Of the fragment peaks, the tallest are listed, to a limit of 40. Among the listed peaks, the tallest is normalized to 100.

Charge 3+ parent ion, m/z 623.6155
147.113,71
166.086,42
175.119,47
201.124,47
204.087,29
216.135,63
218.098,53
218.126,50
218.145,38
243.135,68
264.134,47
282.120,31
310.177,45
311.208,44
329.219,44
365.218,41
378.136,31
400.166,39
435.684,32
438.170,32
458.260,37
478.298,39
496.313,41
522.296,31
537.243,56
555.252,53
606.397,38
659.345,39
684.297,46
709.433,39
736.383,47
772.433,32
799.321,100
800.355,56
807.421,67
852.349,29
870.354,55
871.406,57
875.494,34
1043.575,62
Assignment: SGHSSVEDAQATM[Oxidation]ELYK
Reliability: 99%
Chemical formula: C77H121N21O31S | Error: -0.6 ppm | Matched intensity: 40% | Bonds covered: 7 of 16 | Protein: Interferon-stimulated 20 kDa exonuclease-like 2 (ISG20L2, Q9H9L3) | Position in protein: 320-336 | Organism: Homo sapiens | Neutral mass: 1867.825 Da
What each peak is: b8 at 799.321, y1 at 147.113, y7-CH4SO at 807.421, b6-H2O at 537.243, b9 at 870.354, b6 at 555.252, y6-CH4SO at 736.383, b7 at 684.297, y2 at 310.177, b8²⁺ at 400.166, b5-H2O at 438.170, b9²⁺ at 435.684, TM[Oxidation]E internal at 378.136, b3 at 282.120, b9-H2O at 852.349

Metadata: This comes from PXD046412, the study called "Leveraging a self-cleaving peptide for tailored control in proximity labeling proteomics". The sample originates from Homo sapiens. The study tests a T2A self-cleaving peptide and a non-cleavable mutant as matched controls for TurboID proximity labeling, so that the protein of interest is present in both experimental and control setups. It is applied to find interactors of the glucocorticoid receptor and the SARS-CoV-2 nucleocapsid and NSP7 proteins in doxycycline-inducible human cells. Recorded for this sample: material: cells; extract: streptavidin pull-down of biotinylated proteins. The proteins underwent trypsin digestion. Spectra from Q Exactive HF. Fragments with a clear isotope pattern were recalculated as singly charged ions.